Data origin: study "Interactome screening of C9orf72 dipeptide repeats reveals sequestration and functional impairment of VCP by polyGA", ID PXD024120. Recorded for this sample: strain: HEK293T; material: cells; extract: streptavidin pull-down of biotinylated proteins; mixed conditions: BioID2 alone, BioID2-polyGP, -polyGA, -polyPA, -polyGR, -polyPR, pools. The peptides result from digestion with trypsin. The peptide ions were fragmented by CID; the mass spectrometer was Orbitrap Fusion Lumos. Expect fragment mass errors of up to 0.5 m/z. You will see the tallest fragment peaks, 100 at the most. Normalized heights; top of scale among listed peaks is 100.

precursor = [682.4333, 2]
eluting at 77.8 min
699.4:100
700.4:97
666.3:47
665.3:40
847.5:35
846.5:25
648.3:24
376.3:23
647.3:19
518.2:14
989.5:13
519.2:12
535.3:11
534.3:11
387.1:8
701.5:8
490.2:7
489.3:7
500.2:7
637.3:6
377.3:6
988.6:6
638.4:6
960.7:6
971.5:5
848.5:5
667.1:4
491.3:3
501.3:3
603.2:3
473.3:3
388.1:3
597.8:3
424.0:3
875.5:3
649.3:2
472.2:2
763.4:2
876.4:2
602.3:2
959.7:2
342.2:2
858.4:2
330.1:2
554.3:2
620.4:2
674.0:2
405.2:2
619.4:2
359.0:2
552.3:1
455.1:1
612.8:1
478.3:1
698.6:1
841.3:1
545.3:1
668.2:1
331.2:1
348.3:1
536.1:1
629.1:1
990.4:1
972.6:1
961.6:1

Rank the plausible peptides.
GLSFLFPLLK[+229.1629] [firm]

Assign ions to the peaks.
699.4  y4
665.3  b6
846.5  y5
648.3  b6-NH3
376.3  y1
647.3  b6-H2O
518.2  b5
387.1  b4-H2O
490.2  a5
489.3  y2
500.2  b5-H2O
637.3  a6
988.6  b9
971.5  b9-NH3
388.1  b4-H2O M+1
875.5  b8
649.3  b6-NH3 M+1
972.6  b9-NH3 M+1